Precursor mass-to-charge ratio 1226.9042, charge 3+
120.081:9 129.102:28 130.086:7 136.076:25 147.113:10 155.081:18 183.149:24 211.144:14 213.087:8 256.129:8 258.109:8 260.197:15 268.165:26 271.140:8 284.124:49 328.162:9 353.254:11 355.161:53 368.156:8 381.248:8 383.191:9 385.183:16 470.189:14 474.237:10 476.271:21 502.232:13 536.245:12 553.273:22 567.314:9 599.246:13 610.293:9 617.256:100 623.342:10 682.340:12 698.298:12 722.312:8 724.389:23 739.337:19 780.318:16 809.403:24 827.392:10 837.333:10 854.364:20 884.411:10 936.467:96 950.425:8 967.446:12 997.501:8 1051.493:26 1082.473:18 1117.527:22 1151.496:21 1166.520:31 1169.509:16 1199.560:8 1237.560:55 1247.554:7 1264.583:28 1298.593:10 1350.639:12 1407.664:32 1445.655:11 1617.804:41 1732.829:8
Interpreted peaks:
120.081,immonium F
129.102,a1
130.086,y1-17
136.076,immonium Y
147.113,y1
155.081,GP internal
183.149,PL-28 internal
211.144,PL internal
213.087,DP internal
258.109,AGE internal
260.197,y2
268.165,PLG internal
271.140,b2
284.124,PGE internal
328.162,b3
355.161,PAGE internal
368.156,b4-17
381.248,PLGL internal
383.191,DPLG internal
385.183,b4
470.189,PAGED internal
476.271,y4
502.232,PGEAF internal
536.245,b6-17
553.273,b6
567.314,PLGLAD internal
610.293,b7
617.256,PGEAFD internal
623.342,y5
722.312,b8-17
724.389,y6
739.337,b8
809.403,y15^2
837.333,b9-17
854.364,b9
936.467,y8
950.425,b10-17
967.446,b10
1051.493,y9
1082.473,b11
1117.527,y21^2
1151.496,b12-18
1166.520,y10
1169.509,b12
1237.560,y11
1264.583,b13-18
1350.639,y12
1407.664,y13
1445.655,b14
1617.804,y15
1732.829,y16
Call: (+57.02)-VNGGPAGEDLDSLYPGEAFDPLGLADDPDTFSELK
P(correct): 0.55
Other contenders: something unlisted, probability 0.45
Measured neutral mass: 3677.691 Da

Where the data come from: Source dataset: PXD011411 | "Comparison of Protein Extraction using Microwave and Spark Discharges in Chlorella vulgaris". This one is from Chlorella vulgaris. Sample details: material: whole cells; treatment: spark discharge; extract: pellet; time: directly processed. The protease used was trypsin. The peptide ions were fragmented by HCD; the mass spectrometer was Q Exactive.